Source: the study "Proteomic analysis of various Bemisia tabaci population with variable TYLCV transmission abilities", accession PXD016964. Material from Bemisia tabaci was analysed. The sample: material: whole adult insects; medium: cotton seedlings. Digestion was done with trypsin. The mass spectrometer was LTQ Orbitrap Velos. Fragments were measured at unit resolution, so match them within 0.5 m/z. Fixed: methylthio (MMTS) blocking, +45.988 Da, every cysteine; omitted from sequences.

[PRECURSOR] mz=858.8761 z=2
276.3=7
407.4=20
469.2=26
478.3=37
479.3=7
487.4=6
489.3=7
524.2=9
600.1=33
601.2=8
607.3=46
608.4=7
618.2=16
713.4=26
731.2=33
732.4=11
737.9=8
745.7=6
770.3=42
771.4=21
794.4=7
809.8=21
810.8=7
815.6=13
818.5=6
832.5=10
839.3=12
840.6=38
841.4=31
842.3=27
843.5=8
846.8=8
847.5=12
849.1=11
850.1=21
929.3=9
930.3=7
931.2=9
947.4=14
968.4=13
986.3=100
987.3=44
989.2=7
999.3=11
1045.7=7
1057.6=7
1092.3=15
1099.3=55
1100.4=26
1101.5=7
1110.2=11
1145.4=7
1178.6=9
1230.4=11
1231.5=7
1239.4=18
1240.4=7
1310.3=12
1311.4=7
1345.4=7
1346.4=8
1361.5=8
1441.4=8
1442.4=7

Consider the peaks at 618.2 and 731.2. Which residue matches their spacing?
For a gap of 113.0, the match is leucine or isoleucine (L/I), with residue mass 113.1.

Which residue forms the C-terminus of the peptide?
The residue is arginine (R).

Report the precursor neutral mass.
The m/z less the proton mass (1.00728), all multiplied by 2, is 1715.738 Da.

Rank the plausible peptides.
ELEDMLESYEAMTR, high

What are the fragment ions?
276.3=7 y2
407.4=20 y3
469.2=26 b4-H2O
478.3=37 y4
479.3=7 y4 isotope
487.4=6 b4
489.3=7 ?
524.2=9 ?
600.1=33 b5-H2O
601.2=8 b5-H2O isotope
607.3=46 y5
608.4=7 y5 isotope
618.2=16 b5
713.4=26 b6-H2O
731.2=33 b6
732.4=11 b6 isotope
737.9=8 y12++
745.7=6 ?
770.3=42 y6
771.4=21 y6 isotope
794.4=7 y13++
809.8=21 ?
810.8=7 ?
815.6=13 ?
818.5=6 ?
832.5=10 ?
839.3=12 y7-H2O
840.6=38 ?
841.4=31 ?
842.3=27 ?
843.5=8 ?
846.8=8 ?
847.5=12 ?
849.1=11 ?
850.1=21 prec-H2O++
929.3=9 b8-H2O
930.3=7 b8-H2O isotope
931.2=9 ?
947.4=14 b8
968.4=13 y8-H2O
986.3=100 y8
987.3=44 y8 isotope
989.2=7 ?
999.3=11 ?
1045.7=7 ?
1057.6=7 ?
1092.3=15 b9-H2O
1099.3=55 y9
1100.4=26 y9 isotope
1101.5=7 ?
1110.2=11 b9
1145.4=7 ?
1178.6=9 ?
1230.4=11 y10
1231.5=7 y10 isotope
1239.4=18 b10
1240.4=7 b10 isotope
1310.3=12 b11
1311.4=7 b11 isotope
1345.4=7 y11
1346.4=8 ?
1361.5=8 ?
1441.4=8 b12
1442.4=7 b12 isotope